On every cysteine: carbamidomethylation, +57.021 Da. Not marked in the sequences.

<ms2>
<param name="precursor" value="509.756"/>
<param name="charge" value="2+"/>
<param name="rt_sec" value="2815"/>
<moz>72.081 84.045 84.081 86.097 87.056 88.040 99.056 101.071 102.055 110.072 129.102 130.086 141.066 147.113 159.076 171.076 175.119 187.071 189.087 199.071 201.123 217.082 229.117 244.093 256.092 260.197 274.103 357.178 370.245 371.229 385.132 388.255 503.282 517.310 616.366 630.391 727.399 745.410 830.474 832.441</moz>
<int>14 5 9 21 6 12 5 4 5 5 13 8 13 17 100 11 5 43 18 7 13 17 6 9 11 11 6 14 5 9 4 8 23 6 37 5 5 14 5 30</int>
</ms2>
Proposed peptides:
1. DASELDQLK (confidence 0.99)
Mods: none; Theoretical neutral mass: 1017.4979 Da; Bond coverage: 7 of 8; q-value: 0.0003; Protein match: Outer membrane protein beta-barrel domain-containing protein (PBR_2786, D8DZ73); Taxon: Segatella baroniae; Order not fixed by the main ion series: D1-A2
Fragment assignments: 84.045 -> imm. E-H2O, 84.081 -> imm. K-NH3, 86.097 -> imm. L/I, 88.040 -> a1, 101.071 -> imm. Q, 102.055 -> imm. E, 129.102 -> y1-H2O, 130.086 -> y1-NH3, 147.113 -> y1, 159.076 -> a2, 187.071 -> b2, 189.087 -> int. SE-CO, 199.071 -> int. SE-H2O, 201.123 -> int. LD-CO, 217.082 -> int. SE, 229.117 -> int. LD, 244.093 -> int. DQ, 256.092 -> b3-H2O, 260.197 -> y2, 274.103 -> b3, 357.178 -> int. LDQ, 370.245 -> y3-H2O, 371.229 -> y3-NH3, 385.132 -> b4-H2O, 388.255 -> y3, 503.282 -> y4, 616.366 -> y5, 727.399 -> y6-H2O, 745.410 -> y6, 832.441 -> y7

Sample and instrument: The analysed material came from Segatella baroniae B14. Recorded for this sample: strain: B14; material: cells; medium: M2-B. Protease used: trypsin. Acquisition: HCD on Q Exactive HF.